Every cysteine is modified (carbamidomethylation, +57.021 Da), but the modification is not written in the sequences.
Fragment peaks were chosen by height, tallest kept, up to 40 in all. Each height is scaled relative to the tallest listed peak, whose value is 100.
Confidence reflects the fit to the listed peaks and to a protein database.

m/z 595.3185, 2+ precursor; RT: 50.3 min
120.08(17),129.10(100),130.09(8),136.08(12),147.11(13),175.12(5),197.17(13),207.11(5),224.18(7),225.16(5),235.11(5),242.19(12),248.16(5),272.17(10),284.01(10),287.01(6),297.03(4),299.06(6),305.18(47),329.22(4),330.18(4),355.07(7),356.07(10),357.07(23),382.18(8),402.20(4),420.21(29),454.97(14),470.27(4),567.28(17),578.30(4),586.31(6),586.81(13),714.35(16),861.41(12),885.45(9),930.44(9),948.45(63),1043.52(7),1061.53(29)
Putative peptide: KLSFFFDGTK
Conf.: 99%
Molecular formula: C58H84N12O15
Calculated mass: 1188.6179 Da
Share of listed intensity explained: 77%
Bond coverage: 9 of 9
Source protein: NFATC2-interacting protein (NFATC2IP, Q8NCF5)
Protein positions: 388-397
Taxon: Homo sapiens
Stretches of unproven order: none
Peak assignments: 147.11 y1 | 248.16 y2 | 305.18 y3 | 420.21 y4 | 567.28 y5 | 714.35 y6 | 861.41 y7 | 948.45 y8 | 1061.53 y9 | 242.19 b2 | 329.22 b3 | 885.45 b7 | 1043.52 b9 | 129.10 y1-18 | 130.09 y1-17 | 402.20 y4-18 | 930.44 y8-18 | 224.18 b2-18 | 225.16 b2-17 | 586.31 parent-18^2 | 586.81 parent-17^2 | 207.11 internal SF-28 | 235.11 internal SF | 382.18 internal SFF | 120.08 immonium F

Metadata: Taxonomy: Homo sapiens. The proteins had been digested by trypsin. MS/MS fragmentation: HCD.